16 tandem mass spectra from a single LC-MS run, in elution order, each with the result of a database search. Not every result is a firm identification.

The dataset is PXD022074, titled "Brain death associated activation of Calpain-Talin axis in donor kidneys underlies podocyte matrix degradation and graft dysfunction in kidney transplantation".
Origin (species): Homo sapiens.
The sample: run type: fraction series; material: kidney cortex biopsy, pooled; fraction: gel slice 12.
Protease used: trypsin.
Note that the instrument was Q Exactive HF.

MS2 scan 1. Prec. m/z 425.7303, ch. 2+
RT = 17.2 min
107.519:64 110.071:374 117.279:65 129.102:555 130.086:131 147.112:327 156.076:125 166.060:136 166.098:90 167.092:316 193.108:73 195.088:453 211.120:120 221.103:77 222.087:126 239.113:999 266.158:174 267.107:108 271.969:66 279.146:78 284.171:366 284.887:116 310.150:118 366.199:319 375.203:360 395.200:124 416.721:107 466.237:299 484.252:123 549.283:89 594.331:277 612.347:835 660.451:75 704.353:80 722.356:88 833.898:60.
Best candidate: THAKEHK
Est. probability: 0.85
Calculated monoisotopic mass: 849.4457 Da; Error: +0.4 ppm; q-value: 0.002; Order not fixed by the main ion series: K4-E5
Ions assigned:
m/z 147.11: y(1)
m/z 284.17: y(2)
m/z 612.35: y(5)
m/z 375.20: y(6)^2
m/z 239.11: b(2)
m/z 310.15: b(3)
m/z 129.10: y(1)-H2O
m/z 130.09: y(1)-NH3
m/z 395.20: y(3)-H2O
m/z 594.33: y(5)-H2O
m/z 366.20: y(6)-H2O^2
m/z 221.10: b(2)-H2O
m/z 211.12: a(2)
m/z 416.72: precursor-H2O^2
m/z 267.11: internal EH
m/z 466.24: internal HAKE
m/z 110.07: imm(H)

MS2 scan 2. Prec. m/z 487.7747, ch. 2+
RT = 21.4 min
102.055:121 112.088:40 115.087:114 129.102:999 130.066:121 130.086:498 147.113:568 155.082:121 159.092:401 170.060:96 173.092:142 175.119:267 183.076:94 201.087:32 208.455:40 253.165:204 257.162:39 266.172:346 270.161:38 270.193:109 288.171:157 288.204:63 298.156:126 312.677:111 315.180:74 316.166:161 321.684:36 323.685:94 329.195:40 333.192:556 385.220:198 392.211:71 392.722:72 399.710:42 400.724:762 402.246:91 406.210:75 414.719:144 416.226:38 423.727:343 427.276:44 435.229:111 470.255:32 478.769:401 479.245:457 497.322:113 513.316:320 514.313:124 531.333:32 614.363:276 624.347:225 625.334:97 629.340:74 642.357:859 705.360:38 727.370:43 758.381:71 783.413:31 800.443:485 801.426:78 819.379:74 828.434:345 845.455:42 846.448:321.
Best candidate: LRDKEWK
Est. probability: 0.98
Calculated monoisotopic mass: 973.5345 Da; Error: +0.3 ppm; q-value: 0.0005; Order not fixed by the main ion series: L1-R2
Ions assigned:
m/z 147.11: y(1)
m/z 333.19: y(2)
m/z 705.36: y(5)
m/z 270.19: b(2)
m/z 385.22: b(3)
m/z 513.32: b(4)
m/z 257.16: b(4)^2
m/z 642.36: b(5)
m/z 321.68: b(5)^2
m/z 828.43: b(6)
m/z 414.72: b(6)^2
m/z 129.10: y(1)-H2O
m/z 130.09: y(1)-NH3
m/z 315.18: y(2)-H2O
m/z 316.17: y(2)-NH3
m/z 253.17: b(2)-NH3
m/z 624.35: b(5)-H2O
m/z 625.33: b(5)-NH3
m/z 312.68: b(5)-H2O^2
m/z 406.21: b(6)-NH3^2
m/z 614.36: a(5)
m/z 800.44: a(6)
m/z 478.77: precursor-H2O^2
m/z 102.06: imm(E)
m/z 112.09: imm(R-NH3)
m/z 159.09: imm(W)

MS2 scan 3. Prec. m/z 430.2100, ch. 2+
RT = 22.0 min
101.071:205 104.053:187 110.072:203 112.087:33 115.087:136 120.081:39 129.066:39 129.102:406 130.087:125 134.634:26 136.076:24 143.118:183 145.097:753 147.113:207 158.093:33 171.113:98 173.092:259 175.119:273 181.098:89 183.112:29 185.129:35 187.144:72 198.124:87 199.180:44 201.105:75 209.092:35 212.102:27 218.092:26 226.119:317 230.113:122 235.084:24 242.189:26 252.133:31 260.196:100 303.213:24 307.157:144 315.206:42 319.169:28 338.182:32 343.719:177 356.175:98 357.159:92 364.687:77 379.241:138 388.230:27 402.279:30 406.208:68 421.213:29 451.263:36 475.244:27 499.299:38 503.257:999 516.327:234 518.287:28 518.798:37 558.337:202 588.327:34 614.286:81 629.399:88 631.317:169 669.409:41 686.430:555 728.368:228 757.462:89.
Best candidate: MPQPSSGR
Est. probability: 0.99
Calculated monoisotopic mass: 858.4018 Da; Error: +4.3 ppm; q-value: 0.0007; Order not fixed by the main ion series: S6-G7
Ions assigned:
m/z 175.12: y(1)
m/z 319.17: y(3)
m/z 406.21: y(4)
m/z 503.26: y(5)
m/z 252.13: y(5)^2
m/z 631.32: y(6)
m/z 728.37: y(7)
m/z 364.69: y(7)^2
m/z 357.16: b(3)
m/z 158.09: y(1)-NH3
m/z 614.29: y(6)-NH3
m/z 307.16: y(6)-H2O^2
m/z 356.18: y(7)-NH3^2
m/z 201.11: a(2)
m/z 101.07: imm(Q)
m/z 104.05: imm(M)
m/z 112.09: imm(R-NH3)

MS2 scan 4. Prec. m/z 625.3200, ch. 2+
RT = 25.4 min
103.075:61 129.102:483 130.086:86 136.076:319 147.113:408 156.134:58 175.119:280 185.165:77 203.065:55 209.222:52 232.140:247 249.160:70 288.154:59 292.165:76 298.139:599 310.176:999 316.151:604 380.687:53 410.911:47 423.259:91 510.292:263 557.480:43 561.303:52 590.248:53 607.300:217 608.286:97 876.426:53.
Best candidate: no reliable match

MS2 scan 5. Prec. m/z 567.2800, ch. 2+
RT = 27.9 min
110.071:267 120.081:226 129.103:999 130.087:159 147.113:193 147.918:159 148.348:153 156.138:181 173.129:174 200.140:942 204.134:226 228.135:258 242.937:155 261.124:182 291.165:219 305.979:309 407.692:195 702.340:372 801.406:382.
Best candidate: unassigned

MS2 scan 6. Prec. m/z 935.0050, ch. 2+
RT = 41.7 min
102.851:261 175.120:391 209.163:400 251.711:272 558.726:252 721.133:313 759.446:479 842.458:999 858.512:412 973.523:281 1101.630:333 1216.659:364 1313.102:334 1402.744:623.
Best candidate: GQPALWDKDVPVYKPR
Est. probability: 0.90
Calculated monoisotopic mass: 1867.9945 Da; Error: +0.5 ppm; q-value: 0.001; Order not fixed by the main ion series: G1-Q2, P3-L5, K8-D9, P11-P15
Ions assigned:
m/z 175.12: y(1)
m/z 759.45: y(6)
m/z 858.51: y(7)
m/z 1101.63: y(9)
m/z 1216.66: y(10)
m/z 1402.74: y(11)
m/z 842.46: y(14)^2

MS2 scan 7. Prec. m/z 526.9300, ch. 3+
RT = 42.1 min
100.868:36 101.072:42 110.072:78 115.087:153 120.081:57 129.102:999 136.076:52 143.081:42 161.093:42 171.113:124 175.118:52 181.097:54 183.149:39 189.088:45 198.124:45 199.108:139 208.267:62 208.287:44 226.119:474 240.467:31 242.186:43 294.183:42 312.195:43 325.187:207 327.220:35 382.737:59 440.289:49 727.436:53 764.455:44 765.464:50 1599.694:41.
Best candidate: unknown

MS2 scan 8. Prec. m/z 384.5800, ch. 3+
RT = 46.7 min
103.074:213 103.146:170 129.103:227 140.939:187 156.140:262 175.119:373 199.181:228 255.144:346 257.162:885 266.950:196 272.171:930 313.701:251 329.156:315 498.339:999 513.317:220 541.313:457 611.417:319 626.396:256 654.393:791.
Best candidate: GDRVILILPR
Est. probability: 0.99
Calculated monoisotopic mass: 1150.7186 Da; Error: -0.4 ppm; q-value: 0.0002; Order not fixed by the main ion series: G1-R3, V4-I5
Ions assigned:
m/z 175.12: y(1)
m/z 272.17: y(2)
m/z 498.34: y(4)
m/z 611.42: y(5)
m/z 329.16: b(3)
m/z 541.31: b(5)
m/z 654.39: b(6)
m/z 255.14: y(2)-NH3
m/z 513.32: a(5)
m/z 626.40: a(6)

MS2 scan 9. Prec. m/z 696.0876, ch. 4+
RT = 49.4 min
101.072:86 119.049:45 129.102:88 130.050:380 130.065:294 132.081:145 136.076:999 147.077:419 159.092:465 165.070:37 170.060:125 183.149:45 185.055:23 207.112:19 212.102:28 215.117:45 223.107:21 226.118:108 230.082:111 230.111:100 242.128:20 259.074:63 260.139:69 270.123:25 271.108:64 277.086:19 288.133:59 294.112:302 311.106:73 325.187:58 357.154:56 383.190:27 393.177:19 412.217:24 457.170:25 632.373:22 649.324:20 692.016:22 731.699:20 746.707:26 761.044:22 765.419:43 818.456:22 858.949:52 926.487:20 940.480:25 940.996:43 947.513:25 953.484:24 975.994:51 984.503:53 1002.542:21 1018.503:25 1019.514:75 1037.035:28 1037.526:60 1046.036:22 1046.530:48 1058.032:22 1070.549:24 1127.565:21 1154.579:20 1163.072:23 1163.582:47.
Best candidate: WTSPQVIKETHKPLGDWSYAYM[Oxidation]Q
Est. probability: 0.90
Calculated monoisotopic mass: 2780.3268 Da; Error: -2.0 ppm; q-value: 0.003; Order not fixed by the main ion series: W1-T2, S3-S18
Ions assigned:
m/z 147.08: y(1)
m/z 294.11: y(2)
m/z 457.17: y(3)
m/z 288.13: b(2)
m/z 1046.04: b(18)^2
m/z 1127.57: b(19)^2
m/z 1163.07: b(20)^2
m/z 130.05: y(1)-NH3
m/z 230.11: y(2)-CH4SO
m/z 277.09: y(2)-NH3
m/z 393.18: y(3)-CH4SO
m/z 270.12: b(2)-H2O
m/z 357.15: b(3)-H2O
m/z 1037.04: b(18)-H2O^2
m/z 1037.53: b(18)-NH3^2
m/z 1154.58: b(20)-NH3^2
m/z 260.14: a(2)
m/z 226.12: internal PQ
m/z 311.11: internal YM[Oxidation]
m/z 325.19: internal PQV
m/z 383.19: internal PLGD
m/z 412.22: internal SPQV
m/z 101.07: imm(Q)
m/z 136.08: imm(Y)
m/z 159.09: imm(W)
m/z 1046.53: b(18)^2 13C
m/z 1163.58: b(20)^2 13C

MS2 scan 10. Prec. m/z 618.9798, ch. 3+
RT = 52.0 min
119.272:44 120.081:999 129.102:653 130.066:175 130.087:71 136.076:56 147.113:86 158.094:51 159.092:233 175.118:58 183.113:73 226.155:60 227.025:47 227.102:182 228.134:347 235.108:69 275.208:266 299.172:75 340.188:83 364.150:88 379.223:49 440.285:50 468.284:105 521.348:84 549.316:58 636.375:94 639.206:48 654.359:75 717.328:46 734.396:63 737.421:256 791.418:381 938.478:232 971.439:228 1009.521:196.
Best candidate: KPELWSDDFTDFVKK
Est. probability: 0.99
Calculated monoisotopic mass: 1853.9200 Da; Error: -1.3 ppm; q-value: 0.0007; Order not fixed by the main ion series: K1-P2, E3-L4, S6-D8, F12-V13
Ions assigned:
m/z 147.11: y(1)
m/z 275.21: y(2)
m/z 521.35: y(4)
m/z 636.38: y(5)
m/z 737.42: y(6)
m/z 226.16: b(2)
m/z 468.28: b(4)
m/z 654.36: b(5)
m/z 971.44: b(8)
m/z 129.10: y(1)-H2O
m/z 130.09: y(1)-NH3
m/z 440.29: a(4)
m/z 227.10: internal PE
m/z 340.19: internal PEL
m/z 364.15: internal DFT
m/z 120.08: imm(F)
m/z 159.09: imm(W)

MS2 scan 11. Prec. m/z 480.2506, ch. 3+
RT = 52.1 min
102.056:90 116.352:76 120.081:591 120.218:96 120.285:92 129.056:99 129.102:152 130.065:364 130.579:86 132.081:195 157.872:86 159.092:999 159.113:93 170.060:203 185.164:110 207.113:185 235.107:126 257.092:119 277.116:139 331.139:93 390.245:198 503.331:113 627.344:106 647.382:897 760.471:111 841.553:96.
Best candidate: WSFEELGSLSRK
Est. probability: 0.90
Calculated monoisotopic mass: 1437.7252 Da; Error: +3.3 ppm; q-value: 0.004; Order not fixed by the main ion series: W1-E5, G7-S8, S10-K12
Ions assigned:
m/z 390.25: y(3)
m/z 503.33: y(4)
m/z 647.38: y(6)
m/z 760.47: y(7)
m/z 129.10: y(1)-H2O
m/z 207.11: internal SF-CO
m/z 235.11: internal SF
m/z 277.12: internal FE
m/z 102.06: imm(E)
m/z 120.08: imm(F)
m/z 159.09: imm(W)

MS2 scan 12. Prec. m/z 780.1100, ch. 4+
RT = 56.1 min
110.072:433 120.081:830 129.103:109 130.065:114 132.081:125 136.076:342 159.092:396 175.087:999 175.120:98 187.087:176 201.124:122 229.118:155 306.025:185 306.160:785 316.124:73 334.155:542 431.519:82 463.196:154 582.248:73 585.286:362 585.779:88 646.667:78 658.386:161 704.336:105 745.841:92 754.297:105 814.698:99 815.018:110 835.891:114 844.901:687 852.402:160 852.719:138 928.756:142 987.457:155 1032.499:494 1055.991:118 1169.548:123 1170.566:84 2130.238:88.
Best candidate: unknown

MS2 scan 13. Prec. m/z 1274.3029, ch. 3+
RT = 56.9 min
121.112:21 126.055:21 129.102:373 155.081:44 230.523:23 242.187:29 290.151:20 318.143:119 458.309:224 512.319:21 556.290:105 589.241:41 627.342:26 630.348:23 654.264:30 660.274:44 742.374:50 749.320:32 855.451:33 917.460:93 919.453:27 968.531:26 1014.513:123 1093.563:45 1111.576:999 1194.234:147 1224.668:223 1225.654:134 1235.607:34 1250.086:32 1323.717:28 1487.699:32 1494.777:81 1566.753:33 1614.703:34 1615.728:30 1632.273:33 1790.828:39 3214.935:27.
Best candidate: IKPGYMGTAASC[Carbamidomethyl]YDVQIIDDKGNVLPPGTEGDIGIR
Est. probability: 0.90
Calculated monoisotopic mass: 3819.8812 Da; Error: +1.5 ppm; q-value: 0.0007; Order not fixed by the main ion series: I1-K2, P3-A9, A10-V15, Q16-K21, G22-N23, G28-E30, G31-D32, I33-R36
Ions assigned:
m/z 458.31: y(4)
m/z 630.35: y(6)
m/z 917.46: y(9)
m/z 1014.51: y(10)
m/z 1111.58: y(11)
m/z 556.29: y(11)^2
m/z 1224.67: y(12)
m/z 1323.72: y(13)
m/z 1494.78: y(15)
m/z 242.19: b(2)
m/z 919.45: b(9)
m/z 1614.70: b(15)
m/z 742.37: y(7)-NH3
m/z 1093.56: y(11)-H2O
m/z 749.32: b(14)-H2O^2
m/z 155.08: internal PG
m/z 318.14: internal PGY

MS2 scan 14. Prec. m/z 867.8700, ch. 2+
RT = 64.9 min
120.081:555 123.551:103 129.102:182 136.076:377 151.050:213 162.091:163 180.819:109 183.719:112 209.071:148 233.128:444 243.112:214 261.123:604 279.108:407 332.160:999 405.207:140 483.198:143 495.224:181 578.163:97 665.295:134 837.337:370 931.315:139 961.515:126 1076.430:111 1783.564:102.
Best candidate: unassigned

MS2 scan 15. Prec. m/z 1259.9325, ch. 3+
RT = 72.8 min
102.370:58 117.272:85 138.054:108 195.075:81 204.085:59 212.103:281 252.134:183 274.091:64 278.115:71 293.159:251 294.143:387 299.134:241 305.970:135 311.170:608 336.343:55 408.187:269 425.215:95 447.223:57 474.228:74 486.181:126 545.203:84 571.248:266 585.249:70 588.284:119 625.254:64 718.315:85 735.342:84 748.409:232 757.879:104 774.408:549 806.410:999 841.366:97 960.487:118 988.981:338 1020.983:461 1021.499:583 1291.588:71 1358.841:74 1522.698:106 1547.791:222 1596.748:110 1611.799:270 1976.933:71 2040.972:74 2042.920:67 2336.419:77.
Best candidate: NPVNYFAEVEQIAFDPSNMPPGIEASPDKM[Oxidation]LQGR
Est. probability: 0.90
Calculated monoisotopic mass: 3776.7814 Da; Error: -1.5 ppm; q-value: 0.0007; Order not fixed by the main ion series: N1-P2, A7-Q11, I12-D15, P16-M19, P21-S26, P27-D28, K29-R34
Ions assigned:
m/z 748.41: y(6)
m/z 960.49: y(8)
m/z 757.88: y(14)^2
m/z 1611.80: y(15)
m/z 806.41: y(15)^2
m/z 2040.97: y(19)
m/z 1020.98: y(19)^2
m/z 212.10: b(2)
m/z 311.17: b(3)
m/z 425.22: b(4)
m/z 588.28: b(5)
m/z 735.34: b(6)
m/z 1291.59: b(11)
m/z 774.41: y(15)-CH4SO^2
m/z 195.08: b(2)-NH3
m/z 293.16: b(3)-H2O
m/z 294.14: b(3)-NH3
m/z 408.19: b(4)-NH3
m/z 571.25: b(5)-NH3
m/z 718.32: b(6)-NH3
m/z 252.13: internal PPG
m/z 299.13: internal PSN
m/z 447.22: internal FAEV

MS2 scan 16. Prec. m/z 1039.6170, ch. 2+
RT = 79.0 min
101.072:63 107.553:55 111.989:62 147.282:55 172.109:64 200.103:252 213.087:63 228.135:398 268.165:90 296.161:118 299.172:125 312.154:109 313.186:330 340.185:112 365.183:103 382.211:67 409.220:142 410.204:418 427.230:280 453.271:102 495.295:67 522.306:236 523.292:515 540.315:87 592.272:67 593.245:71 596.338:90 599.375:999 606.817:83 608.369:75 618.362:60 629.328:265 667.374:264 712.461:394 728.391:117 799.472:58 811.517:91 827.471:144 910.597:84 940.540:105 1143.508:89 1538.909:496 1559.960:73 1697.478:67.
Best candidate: QALNLPDVFGLVVLPLELK
Est. probability: 0.90
Calculated monoisotopic mass: 2077.2187 Da; Error: +0.4 ppm; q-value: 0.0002; Order not fixed by the main ion series: Q1-A2, P6-L11, P15-K19
Ions assigned:
m/z 599.38: y(5)
m/z 712.46: y(6)
m/z 811.52: y(7)
m/z 910.60: y(8)
m/z 1538.91: y(14)
m/z 200.10: b(2)
m/z 313.19: b(3)
m/z 427.23: b(4)
m/z 540.32: b(5)
m/z 296.16: b(3)-NH3
m/z 409.22: b(4)-H2O
m/z 410.20: b(4)-NH3
m/z 522.31: b(5)-H2O
m/z 523.29: b(5)-NH3
m/z 101.07: a(1)
m/z 172.11: a(2)
m/z 213.09: internal PD
m/z 228.14: internal LN
m/z 299.17: internal ALN
m/z 312.15: internal PDV
m/z 340.19: internal PLE
m/z 453.27: internal LPLE
m/z 629.33: internal PDVFGL